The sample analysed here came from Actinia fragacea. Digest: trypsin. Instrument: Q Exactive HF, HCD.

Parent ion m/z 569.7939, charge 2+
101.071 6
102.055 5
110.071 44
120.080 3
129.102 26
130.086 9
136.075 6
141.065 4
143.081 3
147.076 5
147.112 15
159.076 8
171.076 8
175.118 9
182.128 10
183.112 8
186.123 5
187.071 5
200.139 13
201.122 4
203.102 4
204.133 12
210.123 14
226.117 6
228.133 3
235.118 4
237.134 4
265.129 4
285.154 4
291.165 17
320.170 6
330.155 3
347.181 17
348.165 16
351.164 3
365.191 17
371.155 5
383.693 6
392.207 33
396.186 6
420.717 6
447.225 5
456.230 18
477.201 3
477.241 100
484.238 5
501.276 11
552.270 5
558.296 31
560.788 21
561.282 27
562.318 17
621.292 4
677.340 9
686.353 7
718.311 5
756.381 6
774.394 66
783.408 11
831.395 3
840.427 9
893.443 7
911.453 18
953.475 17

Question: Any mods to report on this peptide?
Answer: Negative.

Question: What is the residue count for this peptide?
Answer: Number of residues: 11.

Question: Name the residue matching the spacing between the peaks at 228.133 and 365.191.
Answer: Subtraction gives 137.058, which matches the residue mass of histidine (H) (137.059).

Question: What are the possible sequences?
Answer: QVHPDTGISGK (prob. 0.99)

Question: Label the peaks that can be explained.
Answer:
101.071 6 a1
102.055 5 ?
110.071 44 imm(H)
120.080 3 ?
129.102 26 y1-H2O
130.086 9 y1-NH3
136.075 6 ?
141.065 4 int. TG-H2O
143.081 3 ?
147.076 5 ?
147.112 15 y1
159.076 8 int. TG
171.076 8 ?
175.118 9 ?
182.128 10 ?
183.112 8 int. IS-H2O
186.123 5 y2-H2O
187.071 5 ?
200.139 13 a2
201.122 4 int. IS
203.102 4 ?
204.133 12 y2
210.123 14 b2-H2O
226.117 6 ?
228.133 3 b2
235.118 4 int. HP
237.134 4 int. VH
265.129 4 ?
285.154 4 ?
291.165 17 y3
320.170 6 ?
330.155 3 ?
347.181 17 b3-H2O
348.165 16 b3-NH3
351.164 3 ?
365.191 17 b3
371.155 5 int. PDTG
383.693 6 ?
392.207 33 ?
396.186 6 ?
420.717 6 ?
447.225 5 y9-H2O 2+
456.230 18 y9 2+
477.201 3 ?
477.241 100 ?
484.238 5 int. PDTGI
501.276 11 ?
552.270 5 ?
558.296 31 ?
560.788 21 precursor-H2O 2+
561.282 27 precursor-NH3 2+
562.318 17 y6
621.292 4 ?
677.340 9 y7
686.353 7 ?
718.311 5 b7-NH3
756.381 6 y8-H2O
774.394 66 y8
783.408 11 ?
831.395 3 b8-NH3
840.427 9 ?
893.443 7 y9-H2O
911.453 18 y9
953.475 17 ?